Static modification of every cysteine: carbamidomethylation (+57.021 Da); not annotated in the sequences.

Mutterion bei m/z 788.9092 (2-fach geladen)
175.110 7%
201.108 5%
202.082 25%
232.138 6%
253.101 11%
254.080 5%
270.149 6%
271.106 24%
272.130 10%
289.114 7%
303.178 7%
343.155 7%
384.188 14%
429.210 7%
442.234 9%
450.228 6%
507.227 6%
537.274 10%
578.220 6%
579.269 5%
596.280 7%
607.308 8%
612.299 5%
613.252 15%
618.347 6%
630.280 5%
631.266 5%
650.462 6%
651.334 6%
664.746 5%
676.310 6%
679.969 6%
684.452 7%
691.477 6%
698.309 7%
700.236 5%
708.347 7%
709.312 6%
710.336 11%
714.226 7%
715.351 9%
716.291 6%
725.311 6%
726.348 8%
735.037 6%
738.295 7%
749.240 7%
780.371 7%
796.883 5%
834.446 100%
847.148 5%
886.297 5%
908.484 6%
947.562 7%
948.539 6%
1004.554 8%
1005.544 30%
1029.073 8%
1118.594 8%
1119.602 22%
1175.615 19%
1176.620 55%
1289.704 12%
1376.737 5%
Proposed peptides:
1) NSSLGNGLPSLSFAGR: 0.99
Theoretical neutral mass: 1575.8005 Da
Error: +2.1 ppm
Bond coverage: 10 of 15
Source protein: Uncharacterized protein (TGME49_310170, A0A125YTK4)
Location: 597-612
Order not fixed by the main ion series: N1-S2, P9-L11, S12-F13, G15-R16
What each peak is: 202.082 = b2, 232.138 = y2, 271.106 = b3-H2O, 289.114 = b3, 303.178 = y3, 384.188 = b4-H2O, 537.274 = y5, 613.252 = b7-NH3, 630.280 = b7, 726.348 = b8-NH3, 834.446 = y8, 1004.554 = y10, 1118.594 = y11, 1175.615 = y12

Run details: The sample under study is from Toxoplasma gondii ME49. Proximity-labelling proteomics in Toxoplasma gondii to map protein neighbourhoods of the inner conoid. CF5-TurboID samples were compared with cytosolic TurboID controls, and N- and C-terminal ICAT TurboID fusions were compared with matching controls, with two to three biological replicates each. Recorded for this sample: extract: streptavidin enrichment of biotinylated proteins, in-gel tryptic digest. Enzyme: trypsin.